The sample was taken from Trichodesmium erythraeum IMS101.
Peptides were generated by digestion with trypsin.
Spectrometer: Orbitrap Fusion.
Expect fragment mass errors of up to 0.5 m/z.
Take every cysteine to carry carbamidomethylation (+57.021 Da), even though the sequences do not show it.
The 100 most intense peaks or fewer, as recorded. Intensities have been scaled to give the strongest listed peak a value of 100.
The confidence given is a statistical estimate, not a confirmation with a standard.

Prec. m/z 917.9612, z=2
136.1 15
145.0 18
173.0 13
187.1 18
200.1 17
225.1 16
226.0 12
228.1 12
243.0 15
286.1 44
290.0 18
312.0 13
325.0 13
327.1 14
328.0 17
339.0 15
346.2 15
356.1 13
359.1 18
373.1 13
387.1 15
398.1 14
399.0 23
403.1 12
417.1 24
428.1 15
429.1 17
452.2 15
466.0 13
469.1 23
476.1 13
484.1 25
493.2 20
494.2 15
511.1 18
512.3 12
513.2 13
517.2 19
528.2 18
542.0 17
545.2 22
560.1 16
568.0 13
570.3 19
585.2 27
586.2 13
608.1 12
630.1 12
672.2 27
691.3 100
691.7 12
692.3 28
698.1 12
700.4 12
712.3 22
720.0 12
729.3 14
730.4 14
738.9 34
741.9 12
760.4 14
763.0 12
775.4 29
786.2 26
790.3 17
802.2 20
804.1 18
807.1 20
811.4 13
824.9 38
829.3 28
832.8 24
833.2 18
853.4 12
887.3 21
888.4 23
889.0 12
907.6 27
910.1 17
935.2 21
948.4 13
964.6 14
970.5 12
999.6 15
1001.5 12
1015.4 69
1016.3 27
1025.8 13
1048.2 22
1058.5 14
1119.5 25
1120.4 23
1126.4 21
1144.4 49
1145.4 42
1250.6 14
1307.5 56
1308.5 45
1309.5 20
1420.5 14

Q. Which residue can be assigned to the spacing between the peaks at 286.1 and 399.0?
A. The match is leucine or isoleucine (L/I): gap 112.9, residue mass 113.1.

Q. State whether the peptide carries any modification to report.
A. No reportable modification.

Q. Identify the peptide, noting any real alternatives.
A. GEVLWMSQNVPTFAQK
Match probability: 99%

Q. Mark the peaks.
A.
| m/z | ion |
|---|---|
| 346.2 | y3 |
| 493.2 | y4 |
| 691.3 | y6 |
| 790.3 | y7 |
| 1119.5 | y10 |
| 560.1 | y10^2 |
| 1250.6 | y11 |
| 824.9 | y14^2 |
| 286.1 | b3 |
| 399.0 | b4 |
| 585.2 | b5 |
| 1144.4 | b10 |
| 328.0 | y3-H2O |
| 476.1 | y4-NH3 |
| 1015.4 | y9-NH3 |
| 698.1 | b6-H2O |
| 1126.4 | b10-H2O |
| 775.4 | y13^2 or a7 |
| 586.2 | b5 isotope |
| 1016.3 | y9-NH3 isotope |
| 1145.4 | b10 isotope |